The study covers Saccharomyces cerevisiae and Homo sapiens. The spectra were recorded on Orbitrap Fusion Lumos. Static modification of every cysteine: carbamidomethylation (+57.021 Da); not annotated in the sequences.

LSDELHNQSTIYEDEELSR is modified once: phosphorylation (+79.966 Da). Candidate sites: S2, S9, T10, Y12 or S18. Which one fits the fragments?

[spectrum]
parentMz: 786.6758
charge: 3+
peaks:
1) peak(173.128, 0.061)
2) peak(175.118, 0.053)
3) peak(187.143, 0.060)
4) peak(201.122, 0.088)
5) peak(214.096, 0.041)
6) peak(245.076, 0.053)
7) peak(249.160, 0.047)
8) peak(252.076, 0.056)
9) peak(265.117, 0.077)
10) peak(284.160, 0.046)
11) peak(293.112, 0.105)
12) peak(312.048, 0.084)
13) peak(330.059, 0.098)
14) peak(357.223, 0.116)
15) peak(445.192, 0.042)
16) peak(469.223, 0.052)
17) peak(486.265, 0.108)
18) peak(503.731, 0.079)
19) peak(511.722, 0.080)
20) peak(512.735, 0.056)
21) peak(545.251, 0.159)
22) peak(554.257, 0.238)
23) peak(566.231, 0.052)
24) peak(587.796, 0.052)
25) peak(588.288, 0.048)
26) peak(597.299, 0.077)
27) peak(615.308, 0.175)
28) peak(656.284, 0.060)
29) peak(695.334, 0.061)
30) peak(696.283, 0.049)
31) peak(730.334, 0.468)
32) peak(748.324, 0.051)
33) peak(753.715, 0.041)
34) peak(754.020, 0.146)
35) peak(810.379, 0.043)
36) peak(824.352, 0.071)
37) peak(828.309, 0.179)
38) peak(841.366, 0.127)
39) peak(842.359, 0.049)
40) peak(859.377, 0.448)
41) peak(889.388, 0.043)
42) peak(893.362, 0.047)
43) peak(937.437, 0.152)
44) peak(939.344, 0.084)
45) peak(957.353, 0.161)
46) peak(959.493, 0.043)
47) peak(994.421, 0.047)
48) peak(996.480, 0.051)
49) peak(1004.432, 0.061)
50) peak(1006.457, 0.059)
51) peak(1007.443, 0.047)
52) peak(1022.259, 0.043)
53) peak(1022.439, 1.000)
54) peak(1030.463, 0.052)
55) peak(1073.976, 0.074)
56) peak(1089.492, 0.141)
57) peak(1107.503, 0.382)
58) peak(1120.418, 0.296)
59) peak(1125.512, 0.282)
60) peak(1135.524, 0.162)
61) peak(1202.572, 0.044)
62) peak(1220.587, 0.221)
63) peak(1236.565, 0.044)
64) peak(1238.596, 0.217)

The peptide is LSDELHNQSTIYEDEELS(ph)R, with the modification on S18. There is a fit between y6 at 828.309 and y7 at 957.353 and S18, and none between y6 at 828.309 and y7 at 957.353 and Y12. Placement on S18 fits y8 at 1120.418, b10 at 1125.512 and b11 at 1238.596; placement on T10 does not. Compatible with y8 at 1120.418, b10 at 1125.512 and b11 at 1238.596: S18. Not compatible: S9.

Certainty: 99%
Fragment ions: 175.118 is y1; 828.309 is y6; 957.353 is y7; 1120.418 is y8; 201.122 is b2; 445.192 is b4; 695.334 is b6; 937.437 is b8; 469.223 is b8(2+); 512.735 is b9(2+); 1125.512 is b10; 1238.596 is b11; 357.223 is y3-98; 486.265 is y4-98; 566.231 is y4-18; 615.308 is y5-98; 730.334 is y6-98; 859.377 is y7-98; 939.344 is y7-18; 1022.439 is y8-98; 511.722 is y8-98(2+); 1135.524 is y9-98; 1236.565 is y10-98; 1030.463 is y17-98(2+); 1073.976 is y18-98(2+); 1006.457 is b9-18; 1007.443 is b9-17; 503.731 is b9-18(2+); 1107.503 is b10-18; 554.257 is b10-18(2+); 1220.587 is b11-18; 173.128 is a2; 754.020 is p-98(3+); 245.076 is internal DE; 265.117 is internal YE-28; 293.112 is internal YE